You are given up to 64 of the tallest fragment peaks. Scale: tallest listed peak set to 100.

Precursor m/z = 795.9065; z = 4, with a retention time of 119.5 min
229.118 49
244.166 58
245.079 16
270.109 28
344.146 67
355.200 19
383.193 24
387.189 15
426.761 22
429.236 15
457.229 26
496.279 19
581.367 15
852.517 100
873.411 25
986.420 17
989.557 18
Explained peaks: y2 244.17, y8 852.52, y8^2 426.76, b2 229.12, b3 344.15, b4 457.23, a4 429.24, internal ED 245.08, internal PGD 270.11, internal PGDI 383.19, internal PGDII 496.28
Best hit: VEDIVFDGGFADKTEAESFGITPGDIIIPK (uncertain, 60%); else something else (uncertain, 40%)
Precursor neutral mass: 3179.597 Da

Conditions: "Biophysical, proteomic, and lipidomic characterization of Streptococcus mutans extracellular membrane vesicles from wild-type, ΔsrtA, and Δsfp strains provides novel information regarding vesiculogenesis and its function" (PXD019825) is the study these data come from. organism=Streptococcus mutans serotype C. Sample details: material: cytoplasmic membrane; medium: Terleckyj defined medium; genotype: sfp deletion. The digestion used trypsin. Measured on Q Exactive HF.